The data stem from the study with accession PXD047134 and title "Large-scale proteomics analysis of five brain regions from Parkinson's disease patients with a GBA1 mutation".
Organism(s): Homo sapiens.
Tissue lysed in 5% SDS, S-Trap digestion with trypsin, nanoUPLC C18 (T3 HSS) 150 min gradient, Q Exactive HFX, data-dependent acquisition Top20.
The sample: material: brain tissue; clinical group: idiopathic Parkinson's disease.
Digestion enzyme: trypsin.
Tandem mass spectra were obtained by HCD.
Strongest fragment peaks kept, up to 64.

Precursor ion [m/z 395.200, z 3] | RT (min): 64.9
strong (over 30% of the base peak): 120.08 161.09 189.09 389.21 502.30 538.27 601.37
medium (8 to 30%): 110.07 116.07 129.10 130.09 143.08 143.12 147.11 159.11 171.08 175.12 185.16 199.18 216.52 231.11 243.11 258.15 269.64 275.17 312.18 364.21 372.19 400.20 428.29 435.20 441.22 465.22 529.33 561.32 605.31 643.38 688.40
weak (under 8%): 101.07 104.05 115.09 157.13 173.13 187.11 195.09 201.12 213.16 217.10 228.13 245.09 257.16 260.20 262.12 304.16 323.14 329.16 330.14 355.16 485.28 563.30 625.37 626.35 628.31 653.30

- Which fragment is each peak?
  101.07  a(1)
110.07  H immonium
120.08  F immonium
175.12  y(1)
269.64  y(4) 2+
312.18  y(2)
329.16  b(3)-H2O
330.14  b(3)-NH3
400.20  b(4)-H2O
441.22  y(3)
538.27  y(4)
628.31  b(6)-H2O
653.30  y(5)

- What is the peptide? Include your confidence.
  {"QFAALDPEHR": "very strong, 99%"}